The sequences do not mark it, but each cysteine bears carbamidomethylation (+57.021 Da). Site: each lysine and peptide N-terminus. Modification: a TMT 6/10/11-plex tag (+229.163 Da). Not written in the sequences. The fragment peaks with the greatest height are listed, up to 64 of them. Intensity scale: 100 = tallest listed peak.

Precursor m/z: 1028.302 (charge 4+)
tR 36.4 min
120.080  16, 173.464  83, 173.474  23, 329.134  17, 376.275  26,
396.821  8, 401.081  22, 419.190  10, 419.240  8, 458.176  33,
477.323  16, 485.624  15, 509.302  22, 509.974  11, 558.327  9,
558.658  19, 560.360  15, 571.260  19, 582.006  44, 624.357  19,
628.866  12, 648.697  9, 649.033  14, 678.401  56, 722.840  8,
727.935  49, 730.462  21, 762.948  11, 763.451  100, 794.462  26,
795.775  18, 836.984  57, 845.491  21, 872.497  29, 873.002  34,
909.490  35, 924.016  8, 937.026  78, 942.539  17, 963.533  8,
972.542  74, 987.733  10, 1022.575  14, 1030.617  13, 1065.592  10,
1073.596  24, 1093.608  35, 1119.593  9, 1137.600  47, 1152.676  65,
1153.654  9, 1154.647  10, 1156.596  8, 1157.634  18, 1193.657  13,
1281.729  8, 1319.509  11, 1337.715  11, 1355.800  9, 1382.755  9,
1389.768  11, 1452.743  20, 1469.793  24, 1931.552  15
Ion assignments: y1+ at 376.275, y2+ at 477.323, y3+ at 624.357, y5+ at 794.462, y6+ at 909.490, y7+ at 1022.575, y8+ at 1137.600, y10+ at 1337.715, y11+ at 1452.743, b6+ at 1030.617, b8++ at 628.866, b9+ at 1355.800, b9++ at 678.401, b10++ at 727.935, b11++ at 763.451, b12++ at 836.984, b13++ at 872.497, b14++ at 937.026, b15++ at 972.542, b17++ at 1093.608, b18++ at 1157.634, y3-CH4SO+ at 560.360, y5-CH4SO+ at 730.462, y6-CH4SO+ at 845.491, y8-CH4SO+ at 1073.596, y8-H2O+ at 1119.593, b15-H2O++ at 963.533, AFAE internal at 419.190, imm(F) at 120.080, b13++ 13C at 873.002
ID: GKLDGTPEVVAFAEALEQACIDTVDIDGIM[Oxidation]TK
Conf.: 90%
Formula: C171[13C]12H300N39[15N]3O59S2
Intensity explained: 59%
Cleavages seen: 20 of 31
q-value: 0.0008
Protein's organism: Chaetomium thermophilum
Order not fixed by the main ion series: G1-T6, P7-E8, L16-E17, A19-I21, T23-V24, G28-I29

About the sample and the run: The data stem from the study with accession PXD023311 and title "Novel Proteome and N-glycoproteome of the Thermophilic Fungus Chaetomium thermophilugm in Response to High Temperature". The sample is from Thermochaetoides thermophila. Conditions of this sample: strain: CGMCC 3.17990; material: mycelium; medium: CCM medium; time: 3 days growth; temperature: 30, 50 and 55 °C mixed in one TMT set; fraction: 2. enzyme=trypsin. Spectra were recorded on Q Exactive Plus using HCD fragmentation.